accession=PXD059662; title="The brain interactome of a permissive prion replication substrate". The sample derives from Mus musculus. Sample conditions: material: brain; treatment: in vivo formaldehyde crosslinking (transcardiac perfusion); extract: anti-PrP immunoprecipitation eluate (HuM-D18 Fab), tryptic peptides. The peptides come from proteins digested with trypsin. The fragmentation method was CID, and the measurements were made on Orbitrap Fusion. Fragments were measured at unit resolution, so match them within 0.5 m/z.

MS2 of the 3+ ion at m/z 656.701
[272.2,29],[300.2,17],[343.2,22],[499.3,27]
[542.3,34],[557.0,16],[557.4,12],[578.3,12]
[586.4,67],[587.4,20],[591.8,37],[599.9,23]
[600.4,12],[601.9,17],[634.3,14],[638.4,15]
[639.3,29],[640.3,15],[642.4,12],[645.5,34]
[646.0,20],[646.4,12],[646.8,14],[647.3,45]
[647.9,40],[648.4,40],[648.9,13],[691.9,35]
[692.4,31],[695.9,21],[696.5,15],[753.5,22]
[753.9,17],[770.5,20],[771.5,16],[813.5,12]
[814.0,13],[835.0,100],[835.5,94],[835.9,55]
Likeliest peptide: WIYDTSK[iTRAQ8plex]LASGVPAR (secure)
Modifications: an iTRAQ 8-plex tag on K7 | Chemical formula: C83[13C]7H142N23[15N]O25 | Monoisotopic mass: 1967.0783 Da | Explained intensity: 49% | Bond coverage: 8 of 14 | Observed mass: 1967.081 Da | Stretches of unproven order: W1-I2, Y3-D4, L8-A9, G11-V12, P13-R15
Ions assigned: y3 343.2 | y5 499.3 | y6 586.4 | y8 770.5 | y9(2+) 601.9 | y10(2+) 645.5 | y11(2+) 695.9 | y13(2+) 835.0 | y13(3+) 557.4 | b2 300.2 | b4 578.3 | b7(2+) 599.9 | b9(2+) 691.9 | b12(2+) 813.5 | b8-18(2+) 647.3 | a2 272.2 | y12(2+) or y8-17 753.5 | y6+i 587.4